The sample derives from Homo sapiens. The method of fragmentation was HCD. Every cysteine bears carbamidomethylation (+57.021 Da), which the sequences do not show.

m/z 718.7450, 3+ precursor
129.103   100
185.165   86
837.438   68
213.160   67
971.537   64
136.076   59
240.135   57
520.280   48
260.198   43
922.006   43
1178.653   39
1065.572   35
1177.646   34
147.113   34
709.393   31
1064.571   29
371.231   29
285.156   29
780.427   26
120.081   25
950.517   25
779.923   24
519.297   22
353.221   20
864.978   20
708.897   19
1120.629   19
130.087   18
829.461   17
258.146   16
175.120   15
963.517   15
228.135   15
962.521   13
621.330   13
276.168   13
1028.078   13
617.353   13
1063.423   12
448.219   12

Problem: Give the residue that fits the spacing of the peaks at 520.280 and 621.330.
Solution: Observed 101.050, residue mass 101.048, matched to threonine (T).

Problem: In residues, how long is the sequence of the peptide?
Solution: 18 residues.

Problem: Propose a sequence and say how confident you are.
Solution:
* VLVNAVYFKGKWKTPFEK, secure, 99%

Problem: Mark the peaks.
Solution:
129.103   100 [y1-H2O]
185.165   86 [a2]
837.438   68 [unassigned]
213.160   67 [b2]
971.537   64 [y16(2+)]
136.076   59 [immonium Y]
240.135   57 [unassigned]
520.280   48 [y4]
260.198   43 [unassigned]
922.006   43 [y15(2+)]
1178.653   39 [unassigned]
1065.572   35 [unassigned]
1177.646   34 [unassigned]
147.113   34 [y1]
709.393   31 [unassigned]
1064.571   29 [unassigned]
371.231   29 [unassigned]
285.156   29 [internal-VNA]
780.427   26 [y12(2+) 13C]
120.081   25 [immonium F]
950.517   25 [unassigned]
779.923   24 [y12(2+)]
519.297   22 [unassigned]
353.221   20 [unassigned]
864.978   20 [y14(2+)]
708.897   19 [unassigned]
1120.629   19 [y9]
130.087   18 [y1-NH3]
829.461   17 [y13(2+)]
258.146   16 [y2-H2O]
175.120   15 [unassigned]
963.517   15 [unassigned]
228.135   15 [unassigned]
962.521   13 [y16-H2O(2+)]
621.330   13 [y5]
276.168   13 [unassigned]
1028.078   13 [y17(2+)]
617.353   13 [unassigned]
1063.423   12 [unassigned]
448.219   12 [internal-NAVY]
Probably co-isolated: EKLNIGYIEDLK, 2+, precursor 717.90. Ions: y2 (260.20), b3 (371.23), y5 (617.35), y7 (837.44), y8 (950.52), y9 (1064.57), y10 (1177.65)